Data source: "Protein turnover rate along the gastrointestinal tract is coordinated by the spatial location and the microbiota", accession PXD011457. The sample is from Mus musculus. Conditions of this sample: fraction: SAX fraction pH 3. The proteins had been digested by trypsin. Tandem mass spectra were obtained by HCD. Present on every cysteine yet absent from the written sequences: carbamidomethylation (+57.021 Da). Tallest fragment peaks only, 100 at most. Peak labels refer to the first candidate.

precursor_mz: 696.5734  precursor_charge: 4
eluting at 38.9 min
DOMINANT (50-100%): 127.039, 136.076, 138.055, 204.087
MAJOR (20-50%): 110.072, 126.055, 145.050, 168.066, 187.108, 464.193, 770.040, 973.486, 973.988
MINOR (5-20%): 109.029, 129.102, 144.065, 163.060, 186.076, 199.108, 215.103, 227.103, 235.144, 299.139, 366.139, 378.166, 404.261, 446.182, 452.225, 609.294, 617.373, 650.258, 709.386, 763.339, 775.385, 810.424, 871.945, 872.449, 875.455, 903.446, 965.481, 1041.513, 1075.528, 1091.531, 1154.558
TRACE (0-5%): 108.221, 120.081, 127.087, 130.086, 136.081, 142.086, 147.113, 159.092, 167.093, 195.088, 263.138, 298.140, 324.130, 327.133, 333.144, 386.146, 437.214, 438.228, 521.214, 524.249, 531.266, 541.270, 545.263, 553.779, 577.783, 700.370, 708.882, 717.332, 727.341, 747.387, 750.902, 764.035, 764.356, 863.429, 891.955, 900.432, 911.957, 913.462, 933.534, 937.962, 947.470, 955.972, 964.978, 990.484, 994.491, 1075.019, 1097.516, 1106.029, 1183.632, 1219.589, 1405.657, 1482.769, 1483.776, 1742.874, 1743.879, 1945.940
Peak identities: 138.055 -> HexNAc fragment oxonium, 136.076 -> imm Y, 204.087 -> HexNAc oxonium, 973.988 -> Y1^2 M+1, 168.066 -> HexNAc-2H2O oxonium, 973.486 -> Y1^2, 110.072 -> imm H, 464.193 -> b3, 186.076 -> HexNAc-H2O oxonium, 872.449 -> Y0^2 M+1, 366.139 -> HexHexNAc oxonium, 299.139 -> a2, 650.258 -> b5, 871.945 -> Y0^2, 1075.528 -> Y2^2 M+1, 617.373 -> y5, 709.386 -> y12^2 M+1, 129.102 -> y1-H2O, 144.065 -> HexNAc fragment oxonium, 763.339 -> b6, 404.261 -> y3, 446.182 -> b3-H2O, 1743.879 -> Y0 M+1, 147.113 -> y1, 708.882 -> y12^2, 195.088 -> internal-HG, 1075.019 -> Y2^2, 521.214 -> b4, 324.130 -> internal-HGE, 1742.874 -> Y0, 437.214 -> internal-HGEL, 700.370 -> y12-NH3^2, 130.086 -> y1-NH3, 167.093 -> internal-HG-CO, 327.133 -> b2
Best hit: YYHGELSYLNVTRK, glycosylated (about 1038 Da of glycan, composition uncertain), taking the precursor as the M+2 isotope peak (fairly confident, 90%)